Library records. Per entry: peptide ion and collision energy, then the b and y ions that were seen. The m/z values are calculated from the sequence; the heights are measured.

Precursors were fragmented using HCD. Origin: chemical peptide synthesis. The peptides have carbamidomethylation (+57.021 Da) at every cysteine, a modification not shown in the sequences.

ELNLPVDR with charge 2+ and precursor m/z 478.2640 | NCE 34
175.119 57 y1
243.134 8 b2
243.637 8 y4++
290.146 5 y2
357.177 6 b3
389.214 8 y3
486.267 100 y4
567.314 2 b5
599.351 12 y5
713.394 31 y6

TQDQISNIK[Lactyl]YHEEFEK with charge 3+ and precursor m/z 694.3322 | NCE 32
147.113 41 y1
230.114 100 b2
276.155 18 y2
345.140 26 b3
409.688 7 y6++
423.224 16 y3
473.199 15 b4
491.219 4 y7++
550.783 1 b9++
552.266 16 y4
586.283 4 b5
591.277 14 y8++
647.819 11 y9++
681.309 15 y5
704.841 8 y10++
748.357 70 y11++
765.365 1 b12++
787.358 4 b7
804.899 28 y12++
818.368 28 y6
868.928 5 y13++
900.442 1 b8
903.421 1 b14++
926.442 37 y14++
967.942 1 b15++
981.431 36 y7
1181.547 32 y8
1294.631 7 y9
1408.674 7 y10
1495.706 20 y11
1608.790 2 y12

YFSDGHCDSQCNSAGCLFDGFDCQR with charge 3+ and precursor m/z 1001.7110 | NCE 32
175.119 34 y1
311.139 15 b2
354.143 3 b6++
398.171 13 b3
434.158 1 b7++
463.208 39 y3
570.219 1 b5
578.235 35 y4
599.217 2 b10++
679.232 5 b11++
707.278 3 b6
725.304 20 y5
736.254 3 b12++
766.816 3 y13++
779.770 36 b13++
782.325 93 y6
843.799 16 b15++
867.309 3 b7
897.352 72 y7
903.853 5 y15++
923.814 3 b16++
1044.420 100 y8
1069.368 12 b9
1157.504 39 y9
1197.427 4 b10
1317.535 16 y10
1357.457 3 b11
1374.557 41 y11
1445.594 4 y12
1471.500 6 b12
1558.532 2 b13
1629.569 5 b14
1686.591 3 b15

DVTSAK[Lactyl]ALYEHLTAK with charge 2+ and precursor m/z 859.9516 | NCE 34
147.113 32 y1
215.103 86 b2
218.150 23 y2
316.150 38 b3
319.198 34 y3
403.182 5 b4
431.227 3 y7++
432.282 21 y4
474.219 13 b5
569.341 44 y5
623.346 14 y10++
644.314 9 b11++
658.864 8 y11++
674.336 12 b6
698.383 26 y6
702.380 8 y12++
745.373 11 b7
752.904 8 y13++
861.446 57 y7
974.531 65 y8
1045.568 100 y9
1245.684 53 y10
1287.622 5 b11
1316.721 26 y11
1403.753 32 y12
1504.801 15 y13

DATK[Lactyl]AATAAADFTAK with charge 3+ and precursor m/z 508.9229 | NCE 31
147.113 96 y1
187.071 38 b2
218.150 26 y2
288.119 8 b3
315.658 3 b6++
319.198 30 y3
326.669 2 y6++
362.187 5 y7++
366.182 4 b7++
397.706 3 y8++
466.266 29 y4
488.235 18 b4
519.267 3 y11++
530.251 5 b11++
559.272 46 b5
581.293 58 y5
619.325 10 y12++
630.309 9 b6
652.330 100 y6
669.849 1 y13++
723.367 96 y7
731.357 20 b7
794.404 39 y8
802.394 2 b8
873.431 2 b9
895.452 10 y9
966.489 4 y10
1037.526 3 y11

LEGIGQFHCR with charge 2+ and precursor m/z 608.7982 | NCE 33
175.119 16 y1
243.134 32 b2
300.155 48 b3
335.150 17 y2
374.171 2 y5++
402.682 20 y6++
413.239 2 b4
459.224 6 y7++
470.261 1 b5
472.209 23 y3
487.735 25 y8++
552.256 10 y9++
619.277 28 y4
747.336 15 y5
804.357 100 y6
882.447 2 b8
917.441 9 y7
974.463 76 y8
1103.505 15 y9

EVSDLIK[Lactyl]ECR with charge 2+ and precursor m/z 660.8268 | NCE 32
175.119 100 y1
229.118 64 b2
316.150 33 b3
429.234 7 b7++
431.177 18 b4
445.742 1 y6++
544.261 12 b5
573.771 4 b9++
986.504 1 b8